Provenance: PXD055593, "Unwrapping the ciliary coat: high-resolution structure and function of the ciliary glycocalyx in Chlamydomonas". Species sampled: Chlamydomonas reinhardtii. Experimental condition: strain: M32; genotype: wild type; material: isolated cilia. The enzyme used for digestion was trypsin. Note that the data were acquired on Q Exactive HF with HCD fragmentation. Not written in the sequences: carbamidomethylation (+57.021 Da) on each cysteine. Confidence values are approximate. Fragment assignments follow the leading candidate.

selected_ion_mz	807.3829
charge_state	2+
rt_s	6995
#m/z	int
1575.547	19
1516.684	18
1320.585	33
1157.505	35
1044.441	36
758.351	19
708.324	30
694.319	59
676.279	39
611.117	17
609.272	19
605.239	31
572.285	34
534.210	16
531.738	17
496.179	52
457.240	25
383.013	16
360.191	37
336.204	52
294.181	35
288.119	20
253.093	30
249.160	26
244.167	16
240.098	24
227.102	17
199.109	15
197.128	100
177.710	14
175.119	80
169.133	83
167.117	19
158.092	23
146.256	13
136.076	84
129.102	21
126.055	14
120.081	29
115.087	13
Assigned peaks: 175.119: y(1) +R | 572.285: y(4) +AYY | 758.351: y(6) +AD | 1044.441: y(9) +NGD | 1157.505: y(10) +I | 1320.585: y(11) +Y | 1516.684: y(13) +PV | 294.181: b(3) +PPV | 457.240: b(4) +Y | 158.092: y(1)-NH3 | 167.117: a(2) | 360.191: internal PVY | 136.076: imm(Y)
Top candidate: PPVYINGDADAYYR - very strong, 98%
Modifications: none; Formula: C74H104N18O23; Calculated mass: 1612.7522 Da; Precursor neutral mass: 1612.751 Da; Residues the ladder does not order: P2-V3, N6-D8, A9-D10, A11-Y13